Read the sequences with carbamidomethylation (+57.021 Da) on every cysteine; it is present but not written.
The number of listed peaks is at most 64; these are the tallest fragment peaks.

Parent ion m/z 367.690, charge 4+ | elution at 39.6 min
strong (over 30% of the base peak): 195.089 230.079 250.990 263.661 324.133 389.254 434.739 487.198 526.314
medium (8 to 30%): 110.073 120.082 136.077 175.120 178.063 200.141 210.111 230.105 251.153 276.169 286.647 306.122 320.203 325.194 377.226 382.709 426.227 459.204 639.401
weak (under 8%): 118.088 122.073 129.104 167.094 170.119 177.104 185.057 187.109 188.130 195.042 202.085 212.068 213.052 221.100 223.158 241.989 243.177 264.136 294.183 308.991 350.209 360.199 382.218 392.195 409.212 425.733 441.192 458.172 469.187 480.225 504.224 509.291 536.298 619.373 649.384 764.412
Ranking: {"GHEYIN(deam)NIHLTR": "80%", "GHEYINN(deam)IHLTR": "20%"}
Annotated peaks for the first candidate: 110.073: immonium H, 136.077: immonium Y, 167.094: a_2, 175.120: y_1, 195.089: b_2, 202.085: internal-N(deam)N-CO, 223.158: internal-IH-CO, 230.079: internal-N(deam)N, 251.153: internal-IH, 263.661: y_4(2+), 276.169: y_2, 306.122: b_3-H2O, 320.203: y_5(2+), 324.133: b_3, 377.226: y_6(2+), 389.254: y_3, 425.733: y_7-H2O(2+), 426.227: y_7-NH3(2+), 434.739: y_7(2+), 459.204: a_4, 469.187: b_4-H2O, 480.225: internal-N(deam)NIH, 487.198: b_4, 509.291: y_4-NH3, 526.314: y_4, 639.401: y_5

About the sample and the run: Material from Homo sapiens was analysed. Cleaved with trypsin. Fragmentation | HCD.